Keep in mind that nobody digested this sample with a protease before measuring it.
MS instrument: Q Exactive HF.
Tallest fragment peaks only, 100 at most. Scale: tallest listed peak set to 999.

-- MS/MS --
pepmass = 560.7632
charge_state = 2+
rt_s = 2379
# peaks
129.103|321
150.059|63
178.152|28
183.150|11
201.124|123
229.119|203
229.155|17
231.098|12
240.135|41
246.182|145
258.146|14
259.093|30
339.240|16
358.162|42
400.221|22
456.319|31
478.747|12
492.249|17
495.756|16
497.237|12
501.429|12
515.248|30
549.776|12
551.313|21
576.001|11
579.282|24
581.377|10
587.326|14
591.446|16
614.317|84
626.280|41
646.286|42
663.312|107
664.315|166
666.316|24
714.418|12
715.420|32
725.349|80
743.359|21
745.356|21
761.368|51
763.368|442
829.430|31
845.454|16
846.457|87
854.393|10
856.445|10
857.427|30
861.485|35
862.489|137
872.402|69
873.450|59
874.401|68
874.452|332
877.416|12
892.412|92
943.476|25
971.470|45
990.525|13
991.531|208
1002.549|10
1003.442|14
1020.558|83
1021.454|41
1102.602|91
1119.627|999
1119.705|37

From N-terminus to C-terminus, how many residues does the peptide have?
Number of residues: 10.

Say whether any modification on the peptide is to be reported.
Nope.

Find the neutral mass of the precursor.
Neutral mass = 2 × (m/z − 1.00728) = 1119.512 Da.

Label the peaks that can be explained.
y7 at 763.368, b2 at 229.119, a2 at 201.124, y8 at 892.412, internal-PSSKDV at 614.317, b8 at 872.402, y8-H2O at 874.401, y1 at 150.059, b9 at 971.470, b3 at 358.162, y9 at 1021.454, internal-PSSKD at 515.248, a9 at 943.476, y6 at 666.316, y5 at 579.282, internal-PSSK at 400.221, y7-H2O at 745.356, y4 at 492.249, y9-H2O at 1003.442, b8-H2O at 854.393

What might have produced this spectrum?
VEEPSSKDVM 99%
Likely co-fragmented peptide: KEFSGNPIKV, charge 2, m/z 559.81; its peaks: y2 at 246.182, b2 at 258.146, y4 at 456.319, b6 at 663.312, y7 at 714.418, y8 at 861.485, b8 at 873.450, y9 at 990.525